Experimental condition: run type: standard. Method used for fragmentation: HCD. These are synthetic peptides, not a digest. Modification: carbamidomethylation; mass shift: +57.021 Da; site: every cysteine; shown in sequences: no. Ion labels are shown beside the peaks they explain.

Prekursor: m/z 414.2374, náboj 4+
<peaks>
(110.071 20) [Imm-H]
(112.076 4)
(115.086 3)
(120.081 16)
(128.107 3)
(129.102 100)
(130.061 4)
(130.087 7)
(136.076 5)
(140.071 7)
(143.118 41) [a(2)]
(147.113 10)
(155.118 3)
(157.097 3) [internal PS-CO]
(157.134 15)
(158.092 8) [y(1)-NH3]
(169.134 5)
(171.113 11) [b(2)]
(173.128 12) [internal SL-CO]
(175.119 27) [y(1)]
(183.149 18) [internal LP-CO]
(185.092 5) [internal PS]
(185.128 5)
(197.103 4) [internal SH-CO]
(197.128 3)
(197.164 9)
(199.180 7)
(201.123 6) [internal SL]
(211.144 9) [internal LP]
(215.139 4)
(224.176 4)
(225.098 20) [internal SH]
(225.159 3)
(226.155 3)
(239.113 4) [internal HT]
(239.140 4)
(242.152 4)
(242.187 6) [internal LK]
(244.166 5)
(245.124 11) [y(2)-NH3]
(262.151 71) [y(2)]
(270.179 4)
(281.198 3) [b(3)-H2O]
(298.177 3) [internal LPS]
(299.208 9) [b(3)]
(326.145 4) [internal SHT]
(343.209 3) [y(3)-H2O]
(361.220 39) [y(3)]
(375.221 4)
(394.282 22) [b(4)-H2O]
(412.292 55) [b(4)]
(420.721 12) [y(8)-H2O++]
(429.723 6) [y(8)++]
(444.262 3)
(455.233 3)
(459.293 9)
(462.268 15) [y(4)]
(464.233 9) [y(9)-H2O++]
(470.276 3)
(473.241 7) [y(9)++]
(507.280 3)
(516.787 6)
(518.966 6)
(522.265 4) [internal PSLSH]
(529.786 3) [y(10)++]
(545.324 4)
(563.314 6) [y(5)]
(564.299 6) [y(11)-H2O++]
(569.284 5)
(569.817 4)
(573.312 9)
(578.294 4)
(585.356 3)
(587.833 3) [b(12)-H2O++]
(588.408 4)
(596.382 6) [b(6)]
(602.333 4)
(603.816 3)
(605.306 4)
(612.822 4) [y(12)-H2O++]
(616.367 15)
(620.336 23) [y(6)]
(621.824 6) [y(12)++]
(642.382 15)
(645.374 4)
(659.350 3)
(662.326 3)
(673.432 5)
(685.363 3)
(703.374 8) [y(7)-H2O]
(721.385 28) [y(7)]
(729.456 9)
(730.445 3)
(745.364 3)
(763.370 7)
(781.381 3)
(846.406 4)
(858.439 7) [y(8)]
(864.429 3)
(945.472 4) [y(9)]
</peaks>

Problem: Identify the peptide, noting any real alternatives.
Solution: GLKLPSLSHTGTTVSR - confident

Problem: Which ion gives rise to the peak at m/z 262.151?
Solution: m/z 262.151 represents y(2), namely the last 2 residues (SR), charge 1+.

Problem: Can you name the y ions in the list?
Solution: y1, y2, y3, y4, y5, y6, y7, y8, y9, y10 and y12.

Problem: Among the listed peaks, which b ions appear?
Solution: b2, b3, b4 and b6.

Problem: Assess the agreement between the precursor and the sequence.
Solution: The mass error is -0.3 ppm, as the calculated m/z is 414.2375.